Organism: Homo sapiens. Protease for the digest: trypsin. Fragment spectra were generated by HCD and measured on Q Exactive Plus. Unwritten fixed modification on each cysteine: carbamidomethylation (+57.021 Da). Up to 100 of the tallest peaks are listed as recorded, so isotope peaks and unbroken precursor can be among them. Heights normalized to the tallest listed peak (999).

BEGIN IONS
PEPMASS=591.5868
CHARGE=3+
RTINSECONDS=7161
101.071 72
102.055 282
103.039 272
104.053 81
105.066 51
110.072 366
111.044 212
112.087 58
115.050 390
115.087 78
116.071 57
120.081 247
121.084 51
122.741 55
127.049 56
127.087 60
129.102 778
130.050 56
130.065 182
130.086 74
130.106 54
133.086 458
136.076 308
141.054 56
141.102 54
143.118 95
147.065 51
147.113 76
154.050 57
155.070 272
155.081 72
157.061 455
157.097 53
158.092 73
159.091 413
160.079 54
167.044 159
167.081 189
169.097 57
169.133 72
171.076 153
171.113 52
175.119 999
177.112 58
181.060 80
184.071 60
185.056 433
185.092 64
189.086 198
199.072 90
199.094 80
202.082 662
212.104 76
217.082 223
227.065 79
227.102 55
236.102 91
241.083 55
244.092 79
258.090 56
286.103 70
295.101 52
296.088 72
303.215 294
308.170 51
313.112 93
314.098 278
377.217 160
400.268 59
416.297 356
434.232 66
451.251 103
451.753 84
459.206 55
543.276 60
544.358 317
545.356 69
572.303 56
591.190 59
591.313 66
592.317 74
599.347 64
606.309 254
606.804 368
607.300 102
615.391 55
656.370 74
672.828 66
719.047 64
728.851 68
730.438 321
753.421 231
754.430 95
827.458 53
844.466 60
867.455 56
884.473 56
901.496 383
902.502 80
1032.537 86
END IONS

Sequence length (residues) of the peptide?
Residues: 14.

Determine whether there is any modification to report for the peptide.
Yes, the peptide is modified: phosphorylation on S6.

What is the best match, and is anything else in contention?
SNEDQS[Phospho]MGNWQIKR
ID confidence: 0.99

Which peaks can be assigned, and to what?
101.071 → immonium Q
102.055 → immonium E
104.053 → immonium M
112.087 → immonium R-NH3
158.092 → y1-NH3
159.091 → immonium W
175.119 → y1
184.071 → b2-H2O
185.056 → b2-NH3
202.082 → b2
303.215 → y2
313.112 → b3-H2O
314.098 → b3-NH3
416.297 → y3
451.251 → y7++
451.753 → y7++ isotope
544.358 → y4
672.828 → y11-H3PO4++
730.438 → y5
827.458 → y6-NH3
844.466 → y6
884.473 → y7-NH3
901.496 → y7
902.502 → y7 isotope
1032.537 → y8

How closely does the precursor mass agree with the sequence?
Error in ppm: +2.1 (calculated m/z 591.5856).

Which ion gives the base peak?
Peak at m/z 175.119, assigned y1: the last residue (R), charge 1+.